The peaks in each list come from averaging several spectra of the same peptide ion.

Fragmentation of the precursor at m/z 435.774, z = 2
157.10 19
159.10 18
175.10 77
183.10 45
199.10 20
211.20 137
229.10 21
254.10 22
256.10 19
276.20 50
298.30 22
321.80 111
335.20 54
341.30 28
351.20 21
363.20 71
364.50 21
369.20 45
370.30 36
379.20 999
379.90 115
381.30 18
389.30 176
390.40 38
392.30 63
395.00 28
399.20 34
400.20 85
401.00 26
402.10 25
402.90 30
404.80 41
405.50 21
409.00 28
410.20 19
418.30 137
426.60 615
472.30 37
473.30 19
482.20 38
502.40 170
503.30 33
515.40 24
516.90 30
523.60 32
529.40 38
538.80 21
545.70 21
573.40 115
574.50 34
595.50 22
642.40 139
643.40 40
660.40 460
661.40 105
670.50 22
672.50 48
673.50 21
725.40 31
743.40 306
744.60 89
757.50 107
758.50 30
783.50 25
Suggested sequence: LPSALITR
ID confidence: 99%
Close rivals: none close
Molecular formula: C39H71N11O11
Calculated monoisotopic mass: 869.5335 Da
Explained intensity: 66%
Protein match: Probable 6-phosphogluconolactonase (SPCC16C4.10, O74455)
Location: 222-229
Protein's organism: Schizosaccharomyces pombe
Order taken from the database: none
Marked peaks:
157.10 y1-H2O
175.10 y1
183.10 a2
211.20 b2
276.20 y2
298.30 b3
321.80 y6-H2O++
351.20 b4-H2O
369.20 b4
379.20 y7++
389.30 y3
390.40 y3 iso1
426.60 precursor-H2O++
502.40 y4
503.30 y4 iso1
573.40 y5
574.50 y5 iso1
595.50 b6
642.40 y6-H2O
660.40 y6
661.40 y6 iso1
757.50 y7
758.50 y7 iso1

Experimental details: In terms of species, the sample is from Schizosaccharomyces pombe. Fragmentation technique: CID. Low-resolution MS/MS; allow 0.5 m/z on fragment masses.